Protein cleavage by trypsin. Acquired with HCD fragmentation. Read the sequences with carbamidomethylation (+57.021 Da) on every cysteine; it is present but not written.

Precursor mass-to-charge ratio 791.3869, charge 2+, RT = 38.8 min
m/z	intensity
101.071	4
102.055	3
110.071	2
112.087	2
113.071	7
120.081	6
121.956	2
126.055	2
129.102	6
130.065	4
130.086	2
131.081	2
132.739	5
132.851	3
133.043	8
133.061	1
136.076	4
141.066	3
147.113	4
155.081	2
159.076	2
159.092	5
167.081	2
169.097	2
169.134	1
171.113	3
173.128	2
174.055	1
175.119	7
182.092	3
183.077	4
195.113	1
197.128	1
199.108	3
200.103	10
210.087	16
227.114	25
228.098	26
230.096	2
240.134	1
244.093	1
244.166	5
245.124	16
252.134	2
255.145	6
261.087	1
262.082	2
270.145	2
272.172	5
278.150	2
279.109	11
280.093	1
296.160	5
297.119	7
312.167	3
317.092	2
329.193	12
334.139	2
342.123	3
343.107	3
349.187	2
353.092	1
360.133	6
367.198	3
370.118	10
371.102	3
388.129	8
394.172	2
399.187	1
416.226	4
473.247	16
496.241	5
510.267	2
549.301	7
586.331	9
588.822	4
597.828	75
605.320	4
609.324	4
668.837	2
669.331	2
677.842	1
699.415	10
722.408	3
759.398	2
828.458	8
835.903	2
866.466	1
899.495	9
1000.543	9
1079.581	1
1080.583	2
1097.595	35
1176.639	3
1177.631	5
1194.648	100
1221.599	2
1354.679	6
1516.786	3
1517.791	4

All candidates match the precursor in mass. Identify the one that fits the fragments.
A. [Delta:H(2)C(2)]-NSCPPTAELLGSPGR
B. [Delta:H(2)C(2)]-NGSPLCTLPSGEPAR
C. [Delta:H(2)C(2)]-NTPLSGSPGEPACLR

[Delta:H(2)C(2)]-NSCPPTAELLGSPGR, labeled A. Matching b and y ions: 18 for A, 2 for B and 2 for C.

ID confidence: 85%
Matched peaks: Imm-E at 102.055; Imm-R-NH3 at 112.087; a1 at 113.071; Imm-C(cam) at 133.043; b1 at 141.066; int(PG) at 155.081; int(LG) at 171.113; y1 at 175.119; int(PP) at 195.113; int(PT) at 199.108; a2 at 200.103; b2-H2O at 210.087; b2 at 228.098; int(PTA-H2O) at 252.134; int(PTA) at 270.145; int(PPT-H2O) at 278.150; int(PPT) at 296.160; y3-NH3 at 312.167; y3 at 329.193; a3 at 360.133; int(PPTA) at 367.198; b3-H2O at 370.118; b3-NH3 at 371.102; b3 at 388.129; int(PTAE) at 399.187; y4 at 416.226; y5 at 473.247; int(PPTAE) at 496.241; y11^2+ at 549.301; y6 at 586.331; y12-H2O^2+ at 588.822; y12^2+ at 597.828; int(PPTAEL) at 609.324; y13-H2O^2+ at 668.837; y13-NH3^2+ at 669.331; y13^2+ at 677.842; y7 at 699.415; y8 at 828.458; y9 at 899.495; y10 at 1000.543; y11-H2O at 1079.581; y11-H2O iso1 at 1080.583; y11 at 1097.595; y12-H2O at 1176.639; y12-NH3 at 1177.631; y12 at 1194.648; y13 at 1354.679